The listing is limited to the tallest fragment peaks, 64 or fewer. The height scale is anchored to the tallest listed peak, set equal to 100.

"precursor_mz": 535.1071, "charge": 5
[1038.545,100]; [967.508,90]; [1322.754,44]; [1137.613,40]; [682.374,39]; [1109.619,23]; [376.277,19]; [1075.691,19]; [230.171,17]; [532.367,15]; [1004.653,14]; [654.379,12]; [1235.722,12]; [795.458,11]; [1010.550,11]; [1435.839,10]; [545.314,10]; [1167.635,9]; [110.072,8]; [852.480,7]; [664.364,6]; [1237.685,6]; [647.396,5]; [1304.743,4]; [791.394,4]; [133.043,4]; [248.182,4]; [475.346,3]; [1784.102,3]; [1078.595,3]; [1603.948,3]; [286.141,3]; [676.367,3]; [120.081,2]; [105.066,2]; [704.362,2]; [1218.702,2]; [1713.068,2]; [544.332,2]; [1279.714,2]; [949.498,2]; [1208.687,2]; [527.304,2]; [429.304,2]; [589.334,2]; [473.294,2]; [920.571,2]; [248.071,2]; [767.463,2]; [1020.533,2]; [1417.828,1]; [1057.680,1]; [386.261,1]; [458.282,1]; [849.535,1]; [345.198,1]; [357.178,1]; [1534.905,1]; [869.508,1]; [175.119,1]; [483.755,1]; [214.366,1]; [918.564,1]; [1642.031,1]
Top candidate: (tmt)-DLSHIGDAVVISC(cam)AK(tmt)DGVK(tmt)
Probability: 99%
Could also be: -
PTMs: a TMT 6/10/11-plex tag on the N-terminus, carbamidomethylation on C13, a TMT 6/10/11-plex tag on K15 and a TMT 6/10/11-plex tag on K19
Chemical formula: C108[13C]12H202N27[15N]3O35S
Monoisotopic mass: 2670.4983 Da
Error: +0.3 ppm
Intensity explained: 91%
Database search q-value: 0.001
From protein: Proliferating cell nuclear antigen (PCNA, P12004)
Neutral mass: 2670.499 Da
Fragment annotation: 376.277 y1; 475.346 y2; 532.367 y3; 647.396 y4; 1004.653 y5; 1075.691 y6; 1235.722 y7; 1322.754 y8; 1435.839 y9; 1534.905 y10; 345.198 b1; 458.282 b2; 545.314 b3; 682.374 b4; 795.458 b5; 852.480 b6; 967.508 b7; 1038.545 b8; 1137.613 b9; 1057.680 y6-H2O; 1218.702 y7-NH3; 1304.743 y8-H2O; 1417.828 y9-H2O; 527.304 b3-H2O; 664.364 b4-H2O; 949.498 b7-H2O; 1020.533 b8-H2O; 654.379 a4; 767.463 a5; 1010.550 a8; 1109.619 a9; 248.071 internal SC(cam); 286.141 internal IGD; 357.178 internal IGDA; 429.304 internal AK(tmt); 473.294 internal K(tmt)D; 544.332 internal AK(tmt)D; 589.334 internal C(cam)AK(tmt); 676.367 internal SC(cam)AK(tmt); 704.362 internal C(cam)AK(tmt)D; 110.072 immonium H; 133.043 immonium C(cam); 230.171 tag ion

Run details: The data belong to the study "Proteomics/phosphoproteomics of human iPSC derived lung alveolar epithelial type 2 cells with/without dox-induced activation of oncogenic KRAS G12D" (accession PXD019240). Taxonomy: Homo sapiens. Sample details: strain: iPSC line with NKX2-1 GFP and SFTPC tdTomato reporters; material: iPSC-derived alveolar epithelial type 2 cells; genotype: doxycycline-inducible KRAS G12D in AAVS1; extract: whole proteome; tmt mix: doxycycline vs vehicle. Proteins were subjected to digestion with trypsin. These spectra were measured on Q Exactive HF-X. The peak lists were processed by MaxQuant, which moves fragments of known charge to their 1+ m/z.